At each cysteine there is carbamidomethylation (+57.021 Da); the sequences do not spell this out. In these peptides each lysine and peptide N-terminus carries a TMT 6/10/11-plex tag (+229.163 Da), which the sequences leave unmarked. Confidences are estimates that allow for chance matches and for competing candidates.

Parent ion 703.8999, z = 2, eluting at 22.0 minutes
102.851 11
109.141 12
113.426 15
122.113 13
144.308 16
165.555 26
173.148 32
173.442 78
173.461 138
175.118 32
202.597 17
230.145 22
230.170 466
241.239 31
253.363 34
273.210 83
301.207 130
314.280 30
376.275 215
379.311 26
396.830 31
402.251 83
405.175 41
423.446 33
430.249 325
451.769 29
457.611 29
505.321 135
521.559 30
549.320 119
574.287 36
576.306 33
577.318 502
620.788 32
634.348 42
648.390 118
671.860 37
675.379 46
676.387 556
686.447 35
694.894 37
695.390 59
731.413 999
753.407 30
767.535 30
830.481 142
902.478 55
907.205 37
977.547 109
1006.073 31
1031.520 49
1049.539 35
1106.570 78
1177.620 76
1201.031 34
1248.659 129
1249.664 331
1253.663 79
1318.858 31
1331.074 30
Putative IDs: {"AEFVPEEK": "firm, 99%"}
Modifications: only the fixed ones | Theoretical neutral mass: 1405.7859 Da | Mass error: -0.4 ppm | Backbone bonds with an ion: 6 of 7 | Precursor neutral mass: 1405.785 Da | Order not fixed by the main ion series: P5-E6
Fragment annotation:
731.413  y4
676.387  b4
577.318  b3
230.170  whole tag
430.249  b2
376.275  y1
830.481  y5
505.321  y2
301.207  b1
549.320  a3
648.390  a4
977.547  y6
273.210  a1
402.251  a2
695.390  precursor-NH3++
902.478  b6
1031.520  b7
694.894  precursor-H2O++

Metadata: Origin (species): Arabidopsis thaliana. Sample details: material: seedling. The protease here was trypsin. Fragmentation by HCD; spectra measured on Q Exactive.